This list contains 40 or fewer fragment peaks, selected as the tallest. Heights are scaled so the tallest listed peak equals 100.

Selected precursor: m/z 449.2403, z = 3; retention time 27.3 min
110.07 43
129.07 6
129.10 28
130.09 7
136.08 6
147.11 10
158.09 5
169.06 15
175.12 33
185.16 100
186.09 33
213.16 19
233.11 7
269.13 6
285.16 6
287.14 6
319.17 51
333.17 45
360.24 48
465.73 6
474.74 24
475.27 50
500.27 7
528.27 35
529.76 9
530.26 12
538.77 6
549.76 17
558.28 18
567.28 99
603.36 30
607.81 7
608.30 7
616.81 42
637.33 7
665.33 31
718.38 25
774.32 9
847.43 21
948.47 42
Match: IVGQTEDKN[+0.9840]GKR (confidence 0.99)
Molecular formula: C55H96N18O21
Calculated mass: 1344.6997 Da
Error: -0.5 ppm
Bond coverage: 10 of 11
Ions assigned:
- 175.12: y1
- 360.24: y3
- 475.27: y4
- 603.36: y5
- 718.38: y6
- 847.43: y7
- 948.47: y8
- 474.74: y8^2
- 538.77: y9^2
- 567.28: y10^2
- 616.81: y11^2
- 213.16: b2
- 158.09: y1-NH3
- 465.73: y8-H2O^2
- 529.76: y9-H2O^2
- 530.26: y9-NH3^2
- 558.28: y10-H2O^2
- 607.81: y11-H2O^2
- 608.30: y11-NH3^2
- 185.16: a2
- 186.09: internal GQ
- 269.13: internal GQT-H2O
- 285.16: internal VGQ
- 287.14: internal GQT

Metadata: Proteins were proteolysed with trypsin. Recorded with HCD fragmentation (instrument: Orbitrap Exploris 480).